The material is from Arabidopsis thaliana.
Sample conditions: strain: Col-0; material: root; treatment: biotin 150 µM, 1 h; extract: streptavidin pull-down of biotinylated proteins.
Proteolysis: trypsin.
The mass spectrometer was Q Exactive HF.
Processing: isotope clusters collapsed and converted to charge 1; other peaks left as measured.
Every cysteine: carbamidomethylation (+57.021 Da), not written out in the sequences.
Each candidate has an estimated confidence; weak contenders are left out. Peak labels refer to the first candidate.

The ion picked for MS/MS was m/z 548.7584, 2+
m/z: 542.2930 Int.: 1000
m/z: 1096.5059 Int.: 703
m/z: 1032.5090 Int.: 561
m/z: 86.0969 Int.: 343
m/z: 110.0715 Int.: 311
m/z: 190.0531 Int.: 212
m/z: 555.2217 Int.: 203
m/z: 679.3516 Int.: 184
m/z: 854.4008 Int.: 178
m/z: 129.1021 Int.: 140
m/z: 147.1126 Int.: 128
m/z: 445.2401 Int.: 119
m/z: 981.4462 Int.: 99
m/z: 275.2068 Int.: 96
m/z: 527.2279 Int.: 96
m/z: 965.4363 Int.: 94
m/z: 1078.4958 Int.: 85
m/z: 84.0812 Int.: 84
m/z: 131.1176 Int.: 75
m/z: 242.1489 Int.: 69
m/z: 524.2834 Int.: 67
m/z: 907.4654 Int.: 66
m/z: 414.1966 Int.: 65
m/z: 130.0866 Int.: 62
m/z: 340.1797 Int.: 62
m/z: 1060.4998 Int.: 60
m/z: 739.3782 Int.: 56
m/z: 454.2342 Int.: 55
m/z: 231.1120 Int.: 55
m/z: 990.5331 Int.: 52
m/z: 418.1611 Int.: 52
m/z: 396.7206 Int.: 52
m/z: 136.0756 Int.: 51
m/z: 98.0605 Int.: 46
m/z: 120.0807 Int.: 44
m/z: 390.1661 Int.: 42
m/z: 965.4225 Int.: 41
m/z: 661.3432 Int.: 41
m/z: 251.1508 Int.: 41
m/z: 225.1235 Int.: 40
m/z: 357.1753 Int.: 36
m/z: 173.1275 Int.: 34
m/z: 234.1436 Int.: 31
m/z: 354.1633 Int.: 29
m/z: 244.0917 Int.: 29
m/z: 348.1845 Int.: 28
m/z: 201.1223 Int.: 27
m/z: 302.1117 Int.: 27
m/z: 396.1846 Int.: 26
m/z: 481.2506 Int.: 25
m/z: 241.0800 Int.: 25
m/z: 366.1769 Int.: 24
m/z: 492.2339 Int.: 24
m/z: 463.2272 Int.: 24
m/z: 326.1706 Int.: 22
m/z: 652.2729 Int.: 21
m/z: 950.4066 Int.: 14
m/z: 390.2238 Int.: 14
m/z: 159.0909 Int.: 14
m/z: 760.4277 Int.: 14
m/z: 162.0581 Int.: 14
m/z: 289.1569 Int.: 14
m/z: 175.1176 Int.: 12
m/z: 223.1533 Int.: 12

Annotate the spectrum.
147.1126 [y1], 234.1436 [y2], 348.1845 [y4], 445.2401 [y5], 542.2930 [y6], 679.3516 [y7], 340.1797 [y7 2+], 396.7206 [y8 2+], 907.4654 [y9], 454.2342 [y9 2+], 190.0531 [b1], 418.1611 [b3], 555.2217 [b4], 652.2729 [b5], 950.4066 [b9], 129.1021 [y1-H2O], 130.0866 [y1-NH3], 524.2834 [y6-H2O], 661.3432 [y7-H2O], 241.0800 [b2-CH4SO], 354.1633 [b3-CH4SO], 162.0581 [a1], 390.1661 [a3], 527.2279 [a4], 1096.5059 [p], 223.1533 [int. LH-CO], 251.1508 [int. LH], 366.1769 [int. DLH], 396.1846 [int. PPGGS], 463.2272 [int. DLHP], 84.0812 [immonium K-NH3], 86.0969 [immonium L/I], 110.0715 [immonium H]

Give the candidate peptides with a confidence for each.
1) (ac)-M(ox)DLHPPGGSK (confident)